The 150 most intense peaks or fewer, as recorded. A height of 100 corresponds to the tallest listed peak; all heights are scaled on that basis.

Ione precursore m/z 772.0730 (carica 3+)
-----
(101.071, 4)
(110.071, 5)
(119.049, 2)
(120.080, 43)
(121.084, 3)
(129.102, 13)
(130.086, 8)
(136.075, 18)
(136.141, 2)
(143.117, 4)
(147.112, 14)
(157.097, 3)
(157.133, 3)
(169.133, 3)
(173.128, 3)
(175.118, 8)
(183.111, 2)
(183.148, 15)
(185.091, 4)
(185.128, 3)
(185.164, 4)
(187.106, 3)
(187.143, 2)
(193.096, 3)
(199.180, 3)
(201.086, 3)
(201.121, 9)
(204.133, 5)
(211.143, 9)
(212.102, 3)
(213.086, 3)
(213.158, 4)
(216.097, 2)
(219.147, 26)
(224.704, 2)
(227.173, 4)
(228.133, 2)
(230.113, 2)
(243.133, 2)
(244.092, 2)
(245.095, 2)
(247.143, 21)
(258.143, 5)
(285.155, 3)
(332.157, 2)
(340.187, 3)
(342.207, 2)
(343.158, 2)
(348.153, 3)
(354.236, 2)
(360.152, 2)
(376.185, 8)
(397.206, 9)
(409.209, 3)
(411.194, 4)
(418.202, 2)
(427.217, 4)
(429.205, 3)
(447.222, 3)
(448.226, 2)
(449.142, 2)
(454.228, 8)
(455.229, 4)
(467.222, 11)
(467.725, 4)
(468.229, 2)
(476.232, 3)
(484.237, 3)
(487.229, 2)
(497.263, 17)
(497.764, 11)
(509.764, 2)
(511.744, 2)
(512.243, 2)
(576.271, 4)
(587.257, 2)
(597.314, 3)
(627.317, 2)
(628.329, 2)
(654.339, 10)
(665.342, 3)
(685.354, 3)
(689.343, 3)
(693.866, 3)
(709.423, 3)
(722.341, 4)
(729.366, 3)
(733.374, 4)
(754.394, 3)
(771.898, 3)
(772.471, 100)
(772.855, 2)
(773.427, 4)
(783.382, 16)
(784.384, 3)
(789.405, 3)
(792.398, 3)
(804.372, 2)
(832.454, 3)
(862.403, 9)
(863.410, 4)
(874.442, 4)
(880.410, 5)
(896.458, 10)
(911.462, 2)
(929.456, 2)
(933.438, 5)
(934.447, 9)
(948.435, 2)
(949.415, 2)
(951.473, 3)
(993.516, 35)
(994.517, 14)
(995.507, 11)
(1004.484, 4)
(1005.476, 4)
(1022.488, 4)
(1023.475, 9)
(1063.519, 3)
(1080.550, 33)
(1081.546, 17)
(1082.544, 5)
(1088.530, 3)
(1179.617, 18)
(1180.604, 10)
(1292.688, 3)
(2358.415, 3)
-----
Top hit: VFEAFGAGTAAIVSPIE(cam)SISYK (long shot)
Interpreted peaks: 120.080 imm F | 993.516 y8 | 1080.550 y9 | 219.147 a2 | 247.143 b2 | 1179.617 y10 | 136.075 imm Y | 1081.546 y9 13C | 497.263 y8++ | 783.382 y6 | 183.148 PI-CO internal | 994.517 y8 13C | 147.112 y1 | 129.102 y1-H2O | 497.764 y8++ 13C | 896.458 y7 | 211.143 PI internal | 397.206 y3 | 862.403 b9-H2O | 201.121 SI internal | 376.185 b3 | 130.086 y1-NH3 | 933.438 b10-H2O | 880.410 b9 | 1082.544 y9 13C2 | 213.158 IV internal | 863.410 b9-H2O 13C | 1004.484 b11-H2O | 1022.488 b11 | 185.091 SP internal | 576.271 b5-H2O | 185.164 IV-CO internal | 722.341 b7 | 348.153 FEA internal | 784.384 y6 13C | 447.222 b4 | 157.097 SP-CO internal | 187.106 VS internal | 185.128 AI internal | 201.086 EA internal | 1292.688 y11 | 173.128 SI-CO internal | 157.133 AI-CO internal | 121.084 imm F 13C | 597.314 y5 | 1063.519 y9-NH3 | 212.102 AGT-H2O internal | 484.237 SPIE(cam) internal | 832.454 y16++ | 429.205 b4-H2O | 183.111 SI-H2O internal | 230.113 AGT internal

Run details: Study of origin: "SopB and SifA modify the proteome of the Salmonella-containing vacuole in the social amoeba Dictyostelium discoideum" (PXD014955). The study covers Dictyostelium discoideum and Salmonella enterica subsp. enterica serovar Typhimurium str. 14028S. Experimental condition: fraction: gel slice 6. Proteins were subjected to digestion with trypsin. Instrument used: Q Exactive. Fragmentation used: HCD.